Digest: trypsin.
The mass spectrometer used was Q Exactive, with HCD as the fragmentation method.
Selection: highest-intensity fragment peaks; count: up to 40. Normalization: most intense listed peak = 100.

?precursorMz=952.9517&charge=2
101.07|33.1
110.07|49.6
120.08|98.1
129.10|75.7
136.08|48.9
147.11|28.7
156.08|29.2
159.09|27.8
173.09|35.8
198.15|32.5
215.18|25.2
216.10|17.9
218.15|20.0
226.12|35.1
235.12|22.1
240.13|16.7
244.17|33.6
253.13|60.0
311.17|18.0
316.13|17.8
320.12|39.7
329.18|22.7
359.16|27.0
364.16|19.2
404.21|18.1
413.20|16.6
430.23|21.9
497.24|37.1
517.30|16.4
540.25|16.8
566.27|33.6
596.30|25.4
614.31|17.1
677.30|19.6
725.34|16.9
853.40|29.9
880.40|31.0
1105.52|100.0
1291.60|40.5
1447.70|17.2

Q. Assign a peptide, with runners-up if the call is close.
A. TAEGVGVWPQWQGQQPH
Probability correct: 99%
Other possibilities: -

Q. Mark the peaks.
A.
- 101.07: imm Q
- 110.07: imm H
- 156.08: y1
- 159.09: imm W
- 173.09: b2
- 226.12: internal-PQ
- 235.12: y2-H2O
- 253.13: y2
- 359.16: b4
- 364.16: y3-NH3
- 497.24: b6-H2O
- 540.25: internal-PQWQ
- 566.27: y5
- 596.30: b7-H2O
- 614.31: b7
- 677.30: y6-NH3
- 880.40: y7
- 1105.52: y9
- 1291.60: y10
- 1447.70: y12

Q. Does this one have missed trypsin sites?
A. There are none.

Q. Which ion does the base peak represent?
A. What appears at m/z 1105.52 is y9, namely the last 9 residues (PQWQGQQPH), charge 1+.

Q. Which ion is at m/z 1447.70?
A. m/z 1447.70 represents y12, namely the last 12 residues (GVWPQWQGQQPH), charge 1+.